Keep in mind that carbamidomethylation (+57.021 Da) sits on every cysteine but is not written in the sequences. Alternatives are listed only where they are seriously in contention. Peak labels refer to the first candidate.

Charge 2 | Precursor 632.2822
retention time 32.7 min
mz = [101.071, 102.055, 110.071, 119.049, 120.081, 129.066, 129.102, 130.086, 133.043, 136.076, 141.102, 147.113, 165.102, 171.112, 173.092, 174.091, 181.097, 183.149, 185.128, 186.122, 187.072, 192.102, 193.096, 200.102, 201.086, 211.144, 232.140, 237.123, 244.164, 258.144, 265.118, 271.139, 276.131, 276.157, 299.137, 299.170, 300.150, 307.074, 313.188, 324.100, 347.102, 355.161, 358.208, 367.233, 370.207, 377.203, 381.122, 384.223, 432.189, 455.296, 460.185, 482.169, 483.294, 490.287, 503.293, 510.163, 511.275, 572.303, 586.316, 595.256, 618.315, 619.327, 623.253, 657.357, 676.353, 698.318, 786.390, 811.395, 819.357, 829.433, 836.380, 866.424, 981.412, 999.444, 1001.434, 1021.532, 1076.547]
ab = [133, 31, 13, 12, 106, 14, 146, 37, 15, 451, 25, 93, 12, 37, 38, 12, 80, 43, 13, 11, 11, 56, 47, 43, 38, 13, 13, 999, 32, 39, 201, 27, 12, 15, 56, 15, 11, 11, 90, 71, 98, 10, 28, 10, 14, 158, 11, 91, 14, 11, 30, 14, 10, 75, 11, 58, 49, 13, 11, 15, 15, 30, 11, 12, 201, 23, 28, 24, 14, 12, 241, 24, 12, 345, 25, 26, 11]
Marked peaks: 147.113 y1 +K | 276.157 y2 +E | 377.203 y3 +T | 490.287 y4 +I | 619.327 y5 +E | 676.353 y6 +G | 836.380 y7 +C | 999.444 y8 +Y | 265.118 b2 +TY | 129.102 y1-H2O | 130.086 y1-NH3 | 258.144 y2-H2O | 819.357 y7-NH3 | 237.123 a2 | 187.072 internal GE | 324.100 internal YC | 347.102 internal CGE | 381.122 internal YCG | 460.185 internal CGEI | 510.163 internal YCGE | 102.055 E immonium | 133.043 C(cam) immonium | 136.076 Y immonium
Potential peptides:
1. TYYCGEITEK (confidence 99%)
PTMs: only the fixed ones
Chemical formula: C55H82N12O20S
Mass error: +0.7 ppm
Cleavages seen: 8 of 9
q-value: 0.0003
Protein's organism: Bacillus amyloliquefaciens
Observed mass: 1262.550 Da

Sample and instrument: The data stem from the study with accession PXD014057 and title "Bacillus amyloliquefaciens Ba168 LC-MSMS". Source species: Bacillus amyloliquefaciens. Recorded for this sample: strain: Ba168 (CGMCC 6462); material: culture supernatant proteins; medium: inorganic nitrogen medium (glucose, ammonium sulfate); time: 72 h; extract: ammonium sulfate precipitate, tryptic digest. Protease used: trypsin. Note that the instrument was Q Exactive.